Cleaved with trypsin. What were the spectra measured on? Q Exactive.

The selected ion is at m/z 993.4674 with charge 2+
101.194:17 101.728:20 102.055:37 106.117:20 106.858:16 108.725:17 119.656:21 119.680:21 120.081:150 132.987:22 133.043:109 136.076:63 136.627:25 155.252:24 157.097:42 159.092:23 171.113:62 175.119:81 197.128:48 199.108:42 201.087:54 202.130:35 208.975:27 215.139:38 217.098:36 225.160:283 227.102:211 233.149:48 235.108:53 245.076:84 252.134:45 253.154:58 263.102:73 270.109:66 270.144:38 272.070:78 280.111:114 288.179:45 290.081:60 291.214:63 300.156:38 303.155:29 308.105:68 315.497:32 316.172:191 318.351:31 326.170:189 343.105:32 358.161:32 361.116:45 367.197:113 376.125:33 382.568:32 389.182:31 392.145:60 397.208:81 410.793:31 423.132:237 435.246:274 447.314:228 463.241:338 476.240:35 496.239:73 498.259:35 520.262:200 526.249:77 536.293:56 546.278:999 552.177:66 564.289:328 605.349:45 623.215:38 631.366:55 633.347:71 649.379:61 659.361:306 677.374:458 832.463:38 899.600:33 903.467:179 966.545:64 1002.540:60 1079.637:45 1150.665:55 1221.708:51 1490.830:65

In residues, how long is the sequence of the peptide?
16 amino acid residues.

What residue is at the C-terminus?
It is threonine (T).

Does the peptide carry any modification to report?
Yep: an iTRAQ 4-plex tag on the N-terminus and carbamidomethylation on C11.

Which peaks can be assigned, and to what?
546.278  b4-H2O
677.374  b5
463.241  b3
564.289  b4
659.361  b5-H2O
435.246  a3
423.132  internal C[Carbamidomethyl]FD
227.102  internal PE
316.172  b2
326.170  internal PEV
903.467  b7
120.081  immonium F
280.111  internal C[Carbamidomethyl]F-CO
133.043  immonium C(cam)
245.076  internal DE
397.208  internal PEVA
272.070  internal EC[Carbamidomethyl]-H2O
526.249  internal PEVAE
263.102  internal FD
308.105  internal C[Carbamidomethyl]F
552.177  internal EC[Carbamidomethyl]FD
171.113  internal VA
649.379  a5
392.145  internal FDE
1002.540  b8
290.081  internal EC[Carbamidomethyl]
536.293  a4
201.087  internal AE
235.108  internal FD-CO
233.149  y2
288.179  a2
361.116  internal AEC[Carbamidomethyl]
199.108  internal PE-CO
215.139  y2-H2O
300.156  internal EVA
102.055  y1-H2O
202.130  b1
358.161  internal DEI
343.105  internal AEC[Carbamidomethyl]-H2O

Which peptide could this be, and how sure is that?
[iTRAQ4plex]-GNFTLPEVAEC[Carbamidomethyl]FDEIT
Probability: 0.99

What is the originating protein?
Heterogeneous nuclear ribonucleoprotein U (Hnrnpu, Q8VEK3), residues 614 to 629.